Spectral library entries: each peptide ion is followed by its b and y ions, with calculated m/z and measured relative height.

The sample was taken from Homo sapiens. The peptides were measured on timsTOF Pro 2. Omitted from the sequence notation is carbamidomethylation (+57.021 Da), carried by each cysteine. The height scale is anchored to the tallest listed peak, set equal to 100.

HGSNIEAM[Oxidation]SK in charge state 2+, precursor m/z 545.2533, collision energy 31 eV
MZ: 282.120 i: 26 label: b3
MZ: 381.180 i: 10 label: y3
MZ: 396.163 i: 12 label: b4
MZ: 509.247 i: 33 label: b5
MZ: 581.260 i: 24 label: y5
MZ: 638.289 i: 24 label: b6
MZ: 709.326 i: 100 label: b7
MZ: 895.419 i: 21 label: y8

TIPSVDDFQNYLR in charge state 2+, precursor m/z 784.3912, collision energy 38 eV
MZ: 288.203 i: 51 label: y2
MZ: 399.224 i: 52 label: b4
MZ: 498.292 i: 38 label: b5
MZ: 565.309 i: 55 label: y4
MZ: 613.319 i: 49 label: b6
MZ: 693.368 i: 55 label: y5
MZ: 840.436 i: 61 label: y6
MZ: 955.463 i: 85 label: y7
MZ: 1003.473 i: 100 label: b9
MZ: 1070.490 i: 74 label: y8
MZ: 1169.559 i: 15 label: y9
MZ: 1256.591 i: 72 label: y10
MZ: 1353.643 i: 74 label: y11
MZ: 1393.663 i: 11 label: b12

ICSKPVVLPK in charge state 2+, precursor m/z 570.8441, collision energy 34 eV
MZ: 244.166 i: 57 label: y2
MZ: 274.122 i: 76 label: b2
MZ: 357.250 i: 30 label: y3
MZ: 361.154 i: 20 label: b3
MZ: 489.249 i: 58 label: b4
MZ: 652.439 i: 100 label: y6
MZ: 780.534 i: 13 label: y7
MZ: 784.439 i: 56 label: b7
MZ: 867.566 i: 32 label: y8
MZ: 897.523 i: 13 label: b8
MZ: 1027.597 i: 62 label: y9

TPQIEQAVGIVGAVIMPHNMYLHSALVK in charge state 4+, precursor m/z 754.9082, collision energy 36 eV
MZ: 327.166 i: 7 label: b3
MZ: 430.302 i: 43 label: y4
MZ: 440.250 i: 16 label: b4
MZ: 517.334 i: 50 label: y5
MZ: 569.293 i: 15 label: b5
MZ: 588.316 i: 19 label: y10 2+
MZ: 654.393 i: 37 label: y6
MZ: 656.845 i: 100 label: y11 2+
MZ: 697.352 i: 30 label: b6
MZ: 705.372 i: 29 label: y12 2+
MZ: 767.477 i: 19 label: y7
MZ: 768.389 i: 21 label: b7
MZ: 770.892 i: 27 label: y13 2+
MZ: 827.434 i: 15 label: y14 2+
MZ: 867.457 i: 41 label: b8
MZ: 876.968 i: 34 label: y15 2+
MZ: 924.479 i: 71 label: b9
MZ: 930.541 i: 40 label: y8
MZ: 940.997 i: 25 label: y17 2+
MZ: 990.531 i: 6 label: y18 2+
MZ: 1037.563 i: 6 label: b10
MZ: 1061.581 i: 24 label: y9
MZ: 1175.624 i: 22 label: y10
MZ: 1409.736 i: 6 label: y12
MZ: 1409.759 i: 7 label: y26 2+

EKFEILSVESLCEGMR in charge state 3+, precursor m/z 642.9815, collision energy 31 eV
MZ: 258.145 i: 30 label: b2
MZ: 363.181 i: 65 label: y3
MZ: 405.213 i: 35 label: b3
MZ: 424.232 i: 25 label: b7 2+
MZ: 473.766 i: 24 label: b8 2+
MZ: 492.223 i: 100 label: y4
MZ: 534.256 i: 10 label: b4
MZ: 647.340 i: 56 label: b5
MZ: 652.254 i: 44 label: y5
MZ: 718.361 i: 44 label: b12 2+
MZ: 760.424 i: 38 label: b6
MZ: 765.338 i: 52 label: y6
MZ: 847.456 i: 62 label: b7
MZ: 852.370 i: 48 label: y7
MZ: 946.524 i: 12 label: b8
MZ: 981.413 i: 32 label: y8
MZ: 1075.567 i: 53 label: b9
MZ: 1162.599 i: 44 label: b10
MZ: 1167.513 i: 10 label: y10
MZ: 1280.597 i: 22 label: y11

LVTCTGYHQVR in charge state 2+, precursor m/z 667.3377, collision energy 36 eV
MZ: 213.160 i: 66 label: b2
MZ: 314.207 i: 38 label: b3
MZ: 402.246 i: 34 label: y3
MZ: 539.305 i: 100 label: y4
MZ: 702.368 i: 47 label: y5
MZ: 759.390 i: 39 label: y6
MZ: 860.437 i: 34 label: y7
MZ: 1020.468 i: 12 label: y8
MZ: 1121.516 i: 31 label: y9

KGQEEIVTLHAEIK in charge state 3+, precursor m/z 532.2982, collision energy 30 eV
MZ: 299.171 i: 43 label: y5 2+
MZ: 389.239 i: 36 label: y3
MZ: 443.225 i: 11 label: b4
MZ: 443.237 i: 10 label: b8 2+
MZ: 455.771 i: 50 label: y8 2+
MZ: 460.277 i: 100 label: y4
MZ: 568.309 i: 38 label: b10 2+
MZ: 572.267 i: 63 label: b5
MZ: 597.336 i: 30 label: y5
MZ: 603.828 i: 62 label: b11 2+
MZ: 668.349 i: 23 label: b12 2+
MZ: 685.352 i: 93 label: b6
MZ: 710.420 i: 87 label: y6
MZ: 784.420 i: 44 label: b7
MZ: 811.467 i: 40 label: y7
MZ: 910.536 i: 58 label: y8
MZ: 998.552 i: 31 label: b9
MZ: 1023.620 i: 44 label: y9
MZ: 1135.611 i: 34 label: b10

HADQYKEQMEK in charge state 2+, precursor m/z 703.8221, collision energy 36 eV
MZ: 209.103 i: 40 label: b2
MZ: 276.155 i: 66 label: y2
MZ: 324.130 i: 100 label: b3
MZ: 407.196 i: 39 label: y3
MZ: 452.189 i: 71 label: b4
MZ: 535.254 i: 55 label: y4
MZ: 615.252 i: 53 label: b5
MZ: 664.297 i: 40 label: y5
MZ: 743.347 i: 85 label: b6
MZ: 792.392 i: 74 label: y6
MZ: 872.390 i: 74 label: b7
MZ: 955.455 i: 34 label: y7
MZ: 1000.448 i: 53 label: b8
MZ: 1083.514 i: 16 label: y8
MZ: 1131.489 i: 39 label: b9
MZ: 1198.541 i: 53 label: y9
MZ: 1260.531 i: 19 label: b10
MZ: 1269.578 i: 76 label: y10

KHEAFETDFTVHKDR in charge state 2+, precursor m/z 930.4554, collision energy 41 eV
MZ: 290.146 i: 44 label: y2
MZ: 395.204 i: 54 label: b3
MZ: 466.241 i: 63 label: b4
MZ: 555.300 i: 46 label: y4
MZ: 613.309 i: 100 label: b5
MZ: 742.352 i: 51 label: b6
MZ: 902.484 i: 80 label: y7
MZ: 958.427 i: 15 label: b8
MZ: 1105.495 i: 15 label: b9
MZ: 1118.559 i: 60 label: y9
MZ: 1247.601 i: 12 label: y10
MZ: 1305.611 i: 58 label: b11
MZ: 1394.670 i: 12 label: y11
MZ: 1465.707 i: 12 label: y12
MZ: 1594.750 i: 60 label: y13
MZ: 1685.792 i: 14 label: b14

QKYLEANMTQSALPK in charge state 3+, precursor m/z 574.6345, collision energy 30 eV
MZ: 420.224 i: 100 label: b3
MZ: 533.308 i: 37 label: b4
MZ: 651.840 i: 11 label: y12 2+
MZ: 744.425 i: 11 label: y7
MZ: 875.466 i: 80 label: y8

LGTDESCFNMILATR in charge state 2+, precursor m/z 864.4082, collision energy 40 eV
MZ: 272.160 i: 72 label: b3
MZ: 276.167 i: 79 label: y2
MZ: 347.204 i: 98 label: y3
MZ: 387.187 i: 88 label: b4
MZ: 460.288 i: 100 label: y4
MZ: 516.230 i: 61 label: b5
MZ: 573.372 i: 55 label: y5
MZ: 603.262 i: 40 label: b6
MZ: 704.412 i: 43 label: y6
MZ: 763.293 i: 92 label: b7
MZ: 818.455 i: 89 label: y7
MZ: 910.361 i: 21 label: b8
MZ: 965.524 i: 97 label: y8
MZ: 1024.404 i: 89 label: b9
MZ: 1125.554 i: 61 label: y9
MZ: 1155.445 i: 48 label: b10
MZ: 1212.586 i: 53 label: y10
MZ: 1268.529 i: 38 label: b11
MZ: 1341.629 i: 39 label: y11
MZ: 1381.613 i: 50 label: b12
MZ: 1452.650 i: 42 label: b13
MZ: 1456.656 i: 21 label: y12
MZ: 1557.704 i: 10 label: y13